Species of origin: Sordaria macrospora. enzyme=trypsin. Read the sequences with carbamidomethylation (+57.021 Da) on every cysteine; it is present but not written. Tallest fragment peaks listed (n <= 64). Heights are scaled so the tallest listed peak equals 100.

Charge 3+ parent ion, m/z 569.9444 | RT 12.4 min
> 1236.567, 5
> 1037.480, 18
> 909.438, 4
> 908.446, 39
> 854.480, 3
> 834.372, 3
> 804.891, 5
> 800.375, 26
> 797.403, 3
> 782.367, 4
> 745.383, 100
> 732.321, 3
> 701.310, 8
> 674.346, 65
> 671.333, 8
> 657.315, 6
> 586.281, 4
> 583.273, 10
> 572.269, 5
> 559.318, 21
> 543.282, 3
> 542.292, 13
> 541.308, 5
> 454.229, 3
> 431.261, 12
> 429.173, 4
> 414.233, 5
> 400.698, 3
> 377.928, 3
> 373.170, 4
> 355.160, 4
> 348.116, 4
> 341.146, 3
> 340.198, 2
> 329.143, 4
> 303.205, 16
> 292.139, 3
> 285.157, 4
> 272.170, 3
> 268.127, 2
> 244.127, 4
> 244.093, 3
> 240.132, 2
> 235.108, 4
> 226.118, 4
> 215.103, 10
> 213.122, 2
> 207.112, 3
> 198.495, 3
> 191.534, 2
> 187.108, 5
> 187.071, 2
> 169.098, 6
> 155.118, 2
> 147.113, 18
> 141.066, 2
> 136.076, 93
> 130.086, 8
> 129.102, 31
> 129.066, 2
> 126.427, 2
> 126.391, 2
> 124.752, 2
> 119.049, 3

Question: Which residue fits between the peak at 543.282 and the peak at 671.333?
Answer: The gap comes to 128.051. The residue that fits is glutamine (Q), residue mass 128.059.

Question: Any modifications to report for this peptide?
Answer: No, there is none to report.

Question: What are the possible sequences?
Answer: VDKEAQEYADQQGVK (confidence 99%)

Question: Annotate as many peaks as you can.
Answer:
- y1-H2O+, 129.102
- y1-NH3+, 130.086
- Y immonium, 136.076
- y1+, 147.113
- AD internal, 187.071
- a2+, 187.108
- YA-CO internal, 207.112
- b2+, 215.103
- YA internal, 235.108
- DQ internal, 244.093
- DK internal, 244.127
- QGV internal, 285.157
- y3+, 303.205
- EAQ internal, 329.143
- DKE-H2O internal, 355.160
- DKE internal, 373.170
- b7++, 400.698
- y4-NH3+, 414.233
- DQQG internal, 429.173
- y4+, 431.261
- b4-H2O+, 454.229
- y5-NH3+, 542.292
- b5+, 543.282
- y5+, 559.318
- y10++, 583.273
- y6-NH3+, 657.315
- b6+, 671.333
- y6+, 674.346
- y7+, 745.383
- b7-H2O+, 782.367
- b7+, 800.375
- y14++, 804.891
- y8+, 908.446
- y9+, 1037.480
- y11+, 1236.567

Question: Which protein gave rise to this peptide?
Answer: Eukaryotic translation initiation factor 5B (SMACR_01718, A0A8S9A5E6), residues 916 to 930.

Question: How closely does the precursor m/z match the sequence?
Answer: The theoretical value, m/z 569.9443, yields a relative error of +0.1 ppm.